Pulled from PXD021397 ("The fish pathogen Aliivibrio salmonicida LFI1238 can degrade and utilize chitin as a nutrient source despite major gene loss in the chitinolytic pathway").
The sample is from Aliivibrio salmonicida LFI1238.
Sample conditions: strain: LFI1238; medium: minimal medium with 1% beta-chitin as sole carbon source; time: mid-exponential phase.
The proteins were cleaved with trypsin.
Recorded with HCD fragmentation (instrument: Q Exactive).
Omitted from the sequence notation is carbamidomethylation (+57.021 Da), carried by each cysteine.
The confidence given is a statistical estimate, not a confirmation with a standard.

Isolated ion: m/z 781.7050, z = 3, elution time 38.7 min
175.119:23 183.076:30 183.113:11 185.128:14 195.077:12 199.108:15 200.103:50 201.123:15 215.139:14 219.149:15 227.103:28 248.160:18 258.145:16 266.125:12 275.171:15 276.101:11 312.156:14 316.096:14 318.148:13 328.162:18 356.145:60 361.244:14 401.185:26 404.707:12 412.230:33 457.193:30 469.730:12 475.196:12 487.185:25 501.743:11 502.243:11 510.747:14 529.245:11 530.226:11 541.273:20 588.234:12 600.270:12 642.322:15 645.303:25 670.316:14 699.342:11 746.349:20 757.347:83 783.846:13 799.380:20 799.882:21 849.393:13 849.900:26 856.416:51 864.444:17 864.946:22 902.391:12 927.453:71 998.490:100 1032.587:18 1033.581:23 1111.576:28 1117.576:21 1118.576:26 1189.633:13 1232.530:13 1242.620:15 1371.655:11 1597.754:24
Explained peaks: 183.076 [b2-NH3], 185.128 [int. IA], 199.108 [int. TP], 200.103 [b2], 215.139 [int. IT], 227.103 [int. PE], 258.145 [y2-NH3], 266.125 [int. HQ], 275.171 [y2], 276.101 [int. QM(ox)], 318.148 [int. M(ox)GI], 328.162 [b3], 356.145 [int. PEE], 412.230 [y3], 457.193 [int. TPEE], 475.196 [b4], 487.185 [int. PEEM], 541.273 [y4], 600.270 [int. PEEMI], 645.303 [b6], 670.316 [y5], 746.349 [b7], 757.347 [y6], 799.380 [y14++], 799.882 [y14++ 13C], 849.900 [y15++], 856.416 [y7], 927.453 [y8], 998.490 [y9], 1111.576 [y10], 1232.530 [b11], 1242.620 [y11], 1371.655 [y12], 1597.754 [y14]
Assignment: AQQM(ox)GITPEEMIAAVSEEHQK (confidence 0.99)
Mods: oxidation on M4
Chemical formula: C97H159N27O36S2
Monoisotopic mass: 2342.0882 Da
Explained intensity: 67%
Cleavages seen: 16 of 20
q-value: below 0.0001
Source protein: Methionine--tRNA ligase (metG, B6EIY5)
Taxon: Aliivibrio salmonicida
Order taken from the database: A1-Q2, G5-I6, P8-E9, Q20-K21